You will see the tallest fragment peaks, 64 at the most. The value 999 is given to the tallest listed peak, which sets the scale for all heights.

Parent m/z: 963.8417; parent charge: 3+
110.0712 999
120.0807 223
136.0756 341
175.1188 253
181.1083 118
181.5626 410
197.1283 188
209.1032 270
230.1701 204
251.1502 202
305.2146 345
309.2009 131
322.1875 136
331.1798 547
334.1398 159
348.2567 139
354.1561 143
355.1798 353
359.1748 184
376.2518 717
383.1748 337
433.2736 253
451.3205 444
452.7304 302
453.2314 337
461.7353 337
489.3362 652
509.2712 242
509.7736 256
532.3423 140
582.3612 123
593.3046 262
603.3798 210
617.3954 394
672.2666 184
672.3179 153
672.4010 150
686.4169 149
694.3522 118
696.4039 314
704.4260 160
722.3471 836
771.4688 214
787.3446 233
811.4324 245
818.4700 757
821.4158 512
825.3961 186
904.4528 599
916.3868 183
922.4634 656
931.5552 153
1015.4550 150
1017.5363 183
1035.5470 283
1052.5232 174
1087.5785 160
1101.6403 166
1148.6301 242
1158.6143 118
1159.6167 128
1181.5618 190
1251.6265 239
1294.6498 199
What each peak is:
451.3205,y1
582.3612,y2
696.4039,y3
811.4324,y4
1087.5785,y6
1158.6143,y7
376.2518,b1
433.2736,b2
593.3046,b3
722.3471,b4
821.4158,b5
922.4634,b6
1035.5470,b7
1148.6301,b8
904.4528,b6-H2O
1017.5363,b7-H2O
348.2567,a1
694.3522,a4
181.1083,HA-CO internal
209.1032,HA internal
251.1502,LH internal
322.1875,LHA internal
334.1398,FAD internal
110.0712,immonium H
120.0807,immonium F
136.0756,immonium Y
305.2146,intact tag
1159.6167,y7 isotope
Peptide: (tmtpro)-AGC(cam)EVTILFADLHAYLDNMK(tmtpro)
Assignment confidence: very high, 99%
Formula: C117[13C]14H207N27[15N]4O37S2
Calculated mass: 2888.5062 Da
Error: -1.0 ppm
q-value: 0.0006
Protein match: Tyrosine--tRNA ligase, cytoplasmic (YARS1, P54577)
Residues: 65-84
Taxon: Homo sapiens
Order taken from the database: F9-H13, Y15-L16

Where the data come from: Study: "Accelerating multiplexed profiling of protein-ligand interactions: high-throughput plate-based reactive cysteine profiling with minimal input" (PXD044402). Taxonomy: Homo sapiens. The proteins underwent trypsin digestion. How were the spectra acquired? On Orbitrap Eclipse, using HCD.